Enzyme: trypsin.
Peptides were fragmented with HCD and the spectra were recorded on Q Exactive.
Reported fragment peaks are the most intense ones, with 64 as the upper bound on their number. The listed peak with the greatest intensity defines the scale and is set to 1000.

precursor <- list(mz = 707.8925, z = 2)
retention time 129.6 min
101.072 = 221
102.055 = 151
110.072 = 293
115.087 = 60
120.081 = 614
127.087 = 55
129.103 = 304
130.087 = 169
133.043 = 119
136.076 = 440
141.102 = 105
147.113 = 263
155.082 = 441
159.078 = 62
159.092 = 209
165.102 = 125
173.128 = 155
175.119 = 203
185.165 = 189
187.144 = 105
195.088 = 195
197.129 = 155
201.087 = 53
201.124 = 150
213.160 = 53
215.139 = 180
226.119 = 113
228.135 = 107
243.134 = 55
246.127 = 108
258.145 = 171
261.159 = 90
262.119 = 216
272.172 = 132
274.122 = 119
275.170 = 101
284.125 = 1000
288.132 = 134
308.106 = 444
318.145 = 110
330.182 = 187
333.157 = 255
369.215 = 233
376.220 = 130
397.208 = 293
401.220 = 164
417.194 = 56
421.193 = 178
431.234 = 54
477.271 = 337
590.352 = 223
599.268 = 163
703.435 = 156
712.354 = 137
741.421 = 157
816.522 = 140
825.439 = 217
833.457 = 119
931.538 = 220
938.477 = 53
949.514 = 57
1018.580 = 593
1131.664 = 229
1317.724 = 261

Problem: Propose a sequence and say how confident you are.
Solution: PGEISDLLITTQK, 99%

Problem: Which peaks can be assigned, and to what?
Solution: imm(Q) at 101.072, imm(E) at 102.055, a2 at 127.087, y1-H2O at 129.103, y1-NH3 at 130.087, y1 at 147.113, b2 at 155.082, internal IS-CO at 173.128, internal IT-CO at 187.144, internal IT-H2O at 197.129, internal IS at 201.124, internal IT at 215.139, internal EI at 243.134, y2-NH3 at 258.145, y2 at 275.170, b3 at 284.125, a4 at 369.215, y3 at 376.220, b4 at 397.208, y4 at 477.271, y5 at 590.352, b6 at 599.268, y6 at 703.435, b7 at 712.354, y7 at 816.522, b8 at 825.439, y8 at 931.538, y9 at 1018.580, y10 at 1131.664, y12 at 1317.724

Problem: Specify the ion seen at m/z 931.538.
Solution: m/z 931.538 = y8; the last 8 residues (DLLITTQK), charge 1+.